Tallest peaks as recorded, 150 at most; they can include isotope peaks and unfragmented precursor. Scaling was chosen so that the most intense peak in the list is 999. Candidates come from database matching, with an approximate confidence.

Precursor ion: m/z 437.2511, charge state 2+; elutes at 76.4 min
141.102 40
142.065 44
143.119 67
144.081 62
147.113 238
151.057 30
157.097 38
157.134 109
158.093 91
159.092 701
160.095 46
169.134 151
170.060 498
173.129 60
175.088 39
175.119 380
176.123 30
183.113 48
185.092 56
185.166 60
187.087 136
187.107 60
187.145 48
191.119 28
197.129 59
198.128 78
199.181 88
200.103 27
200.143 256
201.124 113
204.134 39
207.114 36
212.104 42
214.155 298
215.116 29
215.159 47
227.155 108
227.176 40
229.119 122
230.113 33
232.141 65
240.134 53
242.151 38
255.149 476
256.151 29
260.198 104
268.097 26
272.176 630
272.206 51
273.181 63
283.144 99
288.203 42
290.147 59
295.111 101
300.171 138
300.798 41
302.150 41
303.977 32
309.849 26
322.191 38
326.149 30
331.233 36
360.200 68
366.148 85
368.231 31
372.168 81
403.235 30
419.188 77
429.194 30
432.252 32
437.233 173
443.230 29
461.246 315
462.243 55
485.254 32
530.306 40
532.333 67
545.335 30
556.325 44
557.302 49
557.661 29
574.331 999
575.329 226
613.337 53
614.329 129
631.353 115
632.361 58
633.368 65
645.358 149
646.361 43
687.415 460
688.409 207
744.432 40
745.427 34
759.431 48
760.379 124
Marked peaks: y1 = 175.119, y2 = 232.141, y3 = 360.200, y4 = 461.246, y5 = 574.331, y6 = 687.415, b2 = 300.171, y1-NH3 = 158.093, y2-NH3 = 215.116, y5-H2O = 556.325, y5-NH3 = 557.302, a2 = 272.176, internal LL-CO = 199.181, internal TQ-H2O = 212.104, internal LL = 227.176, internal TQ = 230.113, immonium W = 159.092, immonium W M+1 = 160.095, y1 M+1 = 176.123, a2 M+1 = 273.181, y5 M+1 = 575.329
Rank 1: WLLTQGR (99%)
Modifications: none; Formula: C40H64N12O10; Precursor error: +0.9 ppm; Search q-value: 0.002; Species: Rattus norvegicus; Observed mass: 872.488 Da

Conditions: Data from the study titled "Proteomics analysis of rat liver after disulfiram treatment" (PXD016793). The sample was obtained from Rattus norvegicus. Experimental condition: strain: Sprague-Dawley; material: liver; treatment: disulfiram; dose: 100 mg/kg body weight; medium: standard diet; time: 12 weeks. The protein sample was treated with trypsin for digestion. Acquired on Q Exactive with HCD.